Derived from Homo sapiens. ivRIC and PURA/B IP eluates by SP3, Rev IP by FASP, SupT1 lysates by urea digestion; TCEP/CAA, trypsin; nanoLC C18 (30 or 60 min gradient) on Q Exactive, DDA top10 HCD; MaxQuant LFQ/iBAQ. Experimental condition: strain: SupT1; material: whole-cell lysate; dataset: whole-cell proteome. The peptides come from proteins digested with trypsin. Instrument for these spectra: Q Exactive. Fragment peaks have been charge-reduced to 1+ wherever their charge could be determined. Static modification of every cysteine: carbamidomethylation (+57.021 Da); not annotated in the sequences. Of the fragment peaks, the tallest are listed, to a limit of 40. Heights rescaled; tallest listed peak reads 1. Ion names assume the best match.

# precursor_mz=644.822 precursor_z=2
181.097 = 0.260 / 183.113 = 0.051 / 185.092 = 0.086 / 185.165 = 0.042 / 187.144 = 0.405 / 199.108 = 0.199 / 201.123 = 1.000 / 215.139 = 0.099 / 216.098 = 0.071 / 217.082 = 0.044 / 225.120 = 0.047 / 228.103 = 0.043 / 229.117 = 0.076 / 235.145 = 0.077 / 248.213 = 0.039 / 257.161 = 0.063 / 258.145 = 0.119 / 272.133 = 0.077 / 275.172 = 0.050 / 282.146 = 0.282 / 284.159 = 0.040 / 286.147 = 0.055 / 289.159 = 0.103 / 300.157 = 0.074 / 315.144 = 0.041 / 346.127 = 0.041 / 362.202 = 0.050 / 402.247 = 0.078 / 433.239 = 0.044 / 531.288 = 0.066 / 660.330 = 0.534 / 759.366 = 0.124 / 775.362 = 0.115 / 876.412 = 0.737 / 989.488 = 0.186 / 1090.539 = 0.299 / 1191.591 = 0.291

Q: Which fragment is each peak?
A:
181.097 → b(2)-H2O+
187.144 → internal TL-CO
199.108 → b(2)+
215.139 → internal TL
217.082 → internal TD
272.133 → y(2)-NH3+
282.146 → b(3)-H2O+
289.159 → y(2)+
300.157 → b(3)+
346.127 → internal TDE
402.247 → y(3)+
531.288 → y(4)+
660.330 → y(5)+
775.362 → y(6)+
876.412 → y(7)+
989.488 → y(8)+
1090.539 → y(9)+
1191.591 → y(10)+

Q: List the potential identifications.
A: PTTLTDEEINR
Match probability: 0.99
Also possible: none

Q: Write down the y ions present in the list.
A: y2, y3, y4, y5, y6, y7, y8, y9 and y10.